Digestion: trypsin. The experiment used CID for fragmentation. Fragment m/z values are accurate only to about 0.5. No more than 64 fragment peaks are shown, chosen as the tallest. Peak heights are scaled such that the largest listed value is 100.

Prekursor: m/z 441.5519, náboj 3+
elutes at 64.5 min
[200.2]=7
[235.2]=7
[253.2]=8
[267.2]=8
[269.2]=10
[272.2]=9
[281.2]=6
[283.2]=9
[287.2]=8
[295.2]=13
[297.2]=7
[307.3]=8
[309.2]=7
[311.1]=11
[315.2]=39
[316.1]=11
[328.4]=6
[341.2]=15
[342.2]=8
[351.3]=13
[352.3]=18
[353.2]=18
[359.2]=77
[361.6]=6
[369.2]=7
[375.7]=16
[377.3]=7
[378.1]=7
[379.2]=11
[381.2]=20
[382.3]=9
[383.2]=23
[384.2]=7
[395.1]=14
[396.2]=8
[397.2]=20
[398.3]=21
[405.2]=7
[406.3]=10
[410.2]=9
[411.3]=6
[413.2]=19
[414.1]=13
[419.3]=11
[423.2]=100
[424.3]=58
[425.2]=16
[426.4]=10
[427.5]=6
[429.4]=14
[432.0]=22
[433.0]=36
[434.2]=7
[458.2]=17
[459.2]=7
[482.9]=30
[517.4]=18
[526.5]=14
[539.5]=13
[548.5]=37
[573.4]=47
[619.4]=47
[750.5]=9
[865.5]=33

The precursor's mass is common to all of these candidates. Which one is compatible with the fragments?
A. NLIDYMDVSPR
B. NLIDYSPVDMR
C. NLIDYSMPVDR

Option A.

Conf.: 0.99
Fragment ions:
| m/z | ion |
|---|---|
| 200.2 | a2 |
| 272.2 | y2 |
| 287.2 | y5^2 |
| 341.2 | b3 |
| 359.2 | y3 |
| 375.7 | b6^2 |
| 433.0 | b7^2 |
| 458.2 | y4 |
| 459.2 | y4+i |
| 482.9 | b8^2 |
| 517.4 | b9-H2O^2 |
| 526.5 | b9^2 |
| 548.5 | y9^2 |
| 573.4 | y5 |
| 619.4 | b5 |
| 750.5 | b6 |
| 865.5 | b7 |